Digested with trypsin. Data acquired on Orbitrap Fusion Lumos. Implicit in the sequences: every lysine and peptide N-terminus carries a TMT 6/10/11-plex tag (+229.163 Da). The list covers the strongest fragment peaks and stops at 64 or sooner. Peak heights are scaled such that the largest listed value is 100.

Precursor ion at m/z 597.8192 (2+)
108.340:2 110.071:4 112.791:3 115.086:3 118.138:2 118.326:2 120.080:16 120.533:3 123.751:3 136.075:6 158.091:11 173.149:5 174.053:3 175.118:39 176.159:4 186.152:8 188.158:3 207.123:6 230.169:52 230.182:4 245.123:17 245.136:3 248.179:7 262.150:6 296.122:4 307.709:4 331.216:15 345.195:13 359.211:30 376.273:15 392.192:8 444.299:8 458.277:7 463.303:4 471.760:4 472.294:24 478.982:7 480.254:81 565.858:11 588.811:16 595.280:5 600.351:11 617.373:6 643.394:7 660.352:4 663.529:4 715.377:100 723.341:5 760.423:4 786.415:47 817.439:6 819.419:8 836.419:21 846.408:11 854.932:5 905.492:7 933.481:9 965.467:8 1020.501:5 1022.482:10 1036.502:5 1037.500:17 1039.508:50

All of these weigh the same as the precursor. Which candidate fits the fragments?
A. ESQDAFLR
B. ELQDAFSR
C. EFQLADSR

Final answer: B, ELQDAFSR. Matched b and y ions stand at 4 for A, 12 for B and 6 for C.

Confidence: confident, 99%
Explained peaks: 120.08 = Imm-F | 158.09 = y(1)-NH3 | 175.12 = y(1) | 230.17 = cleaved tag | 245.12 = y(2)-NH3 | 262.15 = y(2) | 331.22 = a(1) | 359.21 = b(1) | 392.19 = y(3)-NH3 | 444.30 = a(2) | 472.29 = b(2) | 480.25 = y(4) | 588.81 = precursor-H2O++ | 595.28 = y(5) | 600.35 = b(3) | 715.38 = b(4) | 723.34 = y(6) | 786.42 = b(5) | 836.42 = y(7) | 905.49 = a(6) | 933.48 = b(6)